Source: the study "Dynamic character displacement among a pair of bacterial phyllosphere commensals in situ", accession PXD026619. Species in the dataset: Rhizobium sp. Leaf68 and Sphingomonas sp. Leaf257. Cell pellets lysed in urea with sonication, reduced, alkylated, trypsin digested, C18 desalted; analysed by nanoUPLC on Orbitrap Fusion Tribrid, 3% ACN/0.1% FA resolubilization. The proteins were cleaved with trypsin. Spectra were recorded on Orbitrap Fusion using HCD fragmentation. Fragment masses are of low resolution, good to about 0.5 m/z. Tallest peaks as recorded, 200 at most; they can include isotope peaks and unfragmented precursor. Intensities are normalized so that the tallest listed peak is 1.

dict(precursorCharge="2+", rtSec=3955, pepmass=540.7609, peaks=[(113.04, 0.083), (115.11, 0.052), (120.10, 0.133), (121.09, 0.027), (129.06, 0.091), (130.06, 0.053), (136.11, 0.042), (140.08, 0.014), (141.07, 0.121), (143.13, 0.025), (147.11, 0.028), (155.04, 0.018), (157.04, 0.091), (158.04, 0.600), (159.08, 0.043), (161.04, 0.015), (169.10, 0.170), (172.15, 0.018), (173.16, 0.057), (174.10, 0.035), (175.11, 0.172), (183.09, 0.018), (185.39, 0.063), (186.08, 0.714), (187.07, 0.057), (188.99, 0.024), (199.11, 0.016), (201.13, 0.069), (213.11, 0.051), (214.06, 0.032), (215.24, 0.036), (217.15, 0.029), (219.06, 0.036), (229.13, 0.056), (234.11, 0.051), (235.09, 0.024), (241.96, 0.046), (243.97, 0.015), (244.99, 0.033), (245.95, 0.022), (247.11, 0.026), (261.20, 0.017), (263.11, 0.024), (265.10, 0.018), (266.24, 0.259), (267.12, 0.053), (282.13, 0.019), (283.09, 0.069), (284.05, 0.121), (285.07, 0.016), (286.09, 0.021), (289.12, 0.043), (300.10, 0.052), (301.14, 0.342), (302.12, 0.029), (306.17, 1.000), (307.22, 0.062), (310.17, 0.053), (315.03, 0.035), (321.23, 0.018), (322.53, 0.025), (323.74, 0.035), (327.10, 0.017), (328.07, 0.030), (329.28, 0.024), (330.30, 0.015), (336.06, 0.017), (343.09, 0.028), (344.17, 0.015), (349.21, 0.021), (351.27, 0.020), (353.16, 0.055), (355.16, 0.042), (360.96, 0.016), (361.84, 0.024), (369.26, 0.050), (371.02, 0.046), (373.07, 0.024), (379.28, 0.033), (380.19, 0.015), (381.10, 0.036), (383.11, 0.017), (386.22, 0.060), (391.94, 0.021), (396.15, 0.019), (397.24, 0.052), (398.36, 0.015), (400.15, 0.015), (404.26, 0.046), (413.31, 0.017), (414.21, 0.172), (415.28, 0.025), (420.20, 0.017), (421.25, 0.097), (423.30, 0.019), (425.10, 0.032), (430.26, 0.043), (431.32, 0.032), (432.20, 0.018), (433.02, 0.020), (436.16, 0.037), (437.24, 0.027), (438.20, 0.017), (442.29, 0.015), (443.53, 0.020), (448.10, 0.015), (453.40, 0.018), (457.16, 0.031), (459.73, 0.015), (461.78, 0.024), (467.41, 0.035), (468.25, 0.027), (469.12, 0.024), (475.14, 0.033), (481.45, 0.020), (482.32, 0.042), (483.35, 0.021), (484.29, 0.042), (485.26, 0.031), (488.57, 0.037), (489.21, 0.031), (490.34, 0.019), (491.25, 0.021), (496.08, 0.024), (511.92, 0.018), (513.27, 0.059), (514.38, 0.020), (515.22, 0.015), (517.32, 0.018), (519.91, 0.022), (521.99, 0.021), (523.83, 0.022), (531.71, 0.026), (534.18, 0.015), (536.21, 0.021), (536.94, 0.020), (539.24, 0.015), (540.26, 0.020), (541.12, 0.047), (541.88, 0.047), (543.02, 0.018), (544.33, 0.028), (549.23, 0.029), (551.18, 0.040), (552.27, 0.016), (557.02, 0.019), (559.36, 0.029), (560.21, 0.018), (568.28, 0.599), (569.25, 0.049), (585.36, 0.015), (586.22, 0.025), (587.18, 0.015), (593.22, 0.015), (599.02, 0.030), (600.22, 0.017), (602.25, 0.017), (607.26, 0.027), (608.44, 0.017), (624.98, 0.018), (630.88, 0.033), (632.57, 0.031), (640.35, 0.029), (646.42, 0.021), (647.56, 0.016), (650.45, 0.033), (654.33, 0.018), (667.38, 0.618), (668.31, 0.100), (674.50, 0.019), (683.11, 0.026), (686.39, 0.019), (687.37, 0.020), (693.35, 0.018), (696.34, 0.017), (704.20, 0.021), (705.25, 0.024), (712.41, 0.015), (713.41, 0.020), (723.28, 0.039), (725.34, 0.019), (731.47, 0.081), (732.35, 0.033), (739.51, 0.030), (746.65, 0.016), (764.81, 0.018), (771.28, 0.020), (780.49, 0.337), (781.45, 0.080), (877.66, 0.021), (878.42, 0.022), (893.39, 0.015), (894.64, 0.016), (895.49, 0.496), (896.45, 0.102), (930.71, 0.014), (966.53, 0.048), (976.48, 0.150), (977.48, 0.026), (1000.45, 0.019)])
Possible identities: {"NADLVFDMR": "near certain, 99%"}
Mods: none
Elemental formula: C46H73N13O15S
Calculated mass: 1079.5070 Da
Mass error: +0.2 ppm
Ions assigned:
175.11: y1 +R
306.17: y2 +M
421.25: y3 +D
568.28: y4 +F
667.38: y5 +V
780.49: y6 +L
895.49: y7 +D
966.53: y8 +A
186.08: b2 +NA
301.14: b3 +D
414.21: b4 +L
513.27: b5 +V
157.04: y1-H2O
169.10: b2-NH3
283.09: b3-H2O
284.05: b3-NH3
397.24: b4-NH3
158.04: a2
120.10: imm(F)
398.36: b4-NH3 isotope
415.28: b4 isotope
514.38: b5 isotope
569.25: y4 isotope
668.31: y5 isotope
781.45: y6 isotope
896.45: y7 isotope